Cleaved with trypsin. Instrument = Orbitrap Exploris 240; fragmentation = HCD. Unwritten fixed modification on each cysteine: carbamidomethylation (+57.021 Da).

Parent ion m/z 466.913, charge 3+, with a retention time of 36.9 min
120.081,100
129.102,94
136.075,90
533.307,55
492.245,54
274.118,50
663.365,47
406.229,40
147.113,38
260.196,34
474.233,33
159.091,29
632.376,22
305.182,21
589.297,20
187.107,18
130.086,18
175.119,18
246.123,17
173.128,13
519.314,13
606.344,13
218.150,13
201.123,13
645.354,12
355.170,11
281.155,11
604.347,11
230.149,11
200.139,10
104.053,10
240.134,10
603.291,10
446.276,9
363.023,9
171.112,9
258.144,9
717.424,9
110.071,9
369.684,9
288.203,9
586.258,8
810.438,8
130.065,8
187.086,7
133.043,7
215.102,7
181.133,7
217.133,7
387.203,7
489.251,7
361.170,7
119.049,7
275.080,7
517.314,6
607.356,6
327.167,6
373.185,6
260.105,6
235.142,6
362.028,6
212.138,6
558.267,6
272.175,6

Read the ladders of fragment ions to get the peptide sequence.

The precursor m/z of 466.913 at charge 3+ translates to a neutral mass of 1397.717 Da.

The y-ion series, read from the C-terminus, with a start of 19.018 (water plus a proton):
y1 147.113: +128.095 = K
y2 218.150: +71.037 = A
y3 305.182: +87.032 = S
y4 406.229: +101.047 = T
y5 519.314: +113.085 = L/I
y6 606.344: +87.030 = S
y7 663.365: +57.021 = G
y8 810.438: +147.073 = F
Last y ion to MH+: 588.29 = a gap of unknown composition

b series from the N-terminal end, starting value H+ (1.007):
b2 258.144: +257.137 = tentatively E + K, or R + T, order unknown
b4 492.245: +234.101 = tentatively A + Y, or F + S, or H + P, order unknown
b5 589.297: +97.052 = P

Reading, N- to C-terminus: (257.137 Da)(234.101 Da)PFGSLTSAK (unresolved stretches are given as masses). Mass does not tell L from I, so L stands for either.

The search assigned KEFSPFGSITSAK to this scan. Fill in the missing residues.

257.137 = KE (calculated 257.138)
234.101 = FS (calculated 234.100)
Peptide mass: 1397.719 Da (calculated).

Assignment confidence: 0.99
What each peak is: imm F 120.08 | y1-H2O+ 129.10 | y1-NH3+ 130.09 | y1+ 147.11 | y2-H2O+ 200.14 | y2-NH3+ 201.12 | y2+ 218.15 | a2+ 230.15 | b2-H2O+ 240.13 | b2+ 258.14 | y3+ 305.18 | b3-H2O+ 387.20 | y4+ 406.23 | b4-H2O+ 474.23 | y10-NH3++ 489.25 | b4+ 492.25 | y5+ 519.31 | b5+ 589.30 | y6+ 606.34 | y7-H2O+ 645.35 | y7+ 663.37 | y8+ 810.44